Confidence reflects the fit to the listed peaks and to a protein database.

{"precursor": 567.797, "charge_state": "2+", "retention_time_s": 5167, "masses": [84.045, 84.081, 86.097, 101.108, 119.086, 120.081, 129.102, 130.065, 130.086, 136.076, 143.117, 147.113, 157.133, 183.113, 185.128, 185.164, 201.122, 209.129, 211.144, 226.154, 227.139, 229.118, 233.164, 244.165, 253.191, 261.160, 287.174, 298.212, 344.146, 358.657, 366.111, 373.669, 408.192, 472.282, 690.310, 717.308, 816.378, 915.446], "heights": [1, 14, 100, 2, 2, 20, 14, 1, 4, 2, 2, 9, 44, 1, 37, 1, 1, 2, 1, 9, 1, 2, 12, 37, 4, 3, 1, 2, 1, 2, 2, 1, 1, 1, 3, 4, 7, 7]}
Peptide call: LALFCDIDPK 99%
Modified residues: none
Chemical formula: C52H83N11O15S
Monoisotopic mass: 1133.5791 Da
Backbone bonds with an ion: 5 of 9
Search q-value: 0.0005
Measured neutral mass: 1133.579 Da
Fragment annotation: 147.113 is y1 +K; 244.165 is y2 +P; 690.310 is y6; 185.128 is b2 +LA; 298.212 is b3 +L; 129.102 is y1-H2O; 130.086 is y1-NH3; 226.154 is y2-H2O; 227.139 is y2-NH3; 157.133 is a2; 201.122 is internal DI-CO; 229.118 is internal DI; 233.164 is internal LF-CO; 261.160 is internal LF; 344.146 is internal DID; 366.111 is internal FCD; 84.081 is immonium K-NH3; 86.097 is immonium L/I; 101.108 is immonium K; 120.081 is immonium F

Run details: Sample organism: Priestia megaterium NBRC 15308 = ATCC 14581. Sample conditions: strain: NBRC 15308 (ATCC 14581). Proteolytic enzyme: trypsin. For these measurements the instrument was Q Exactive.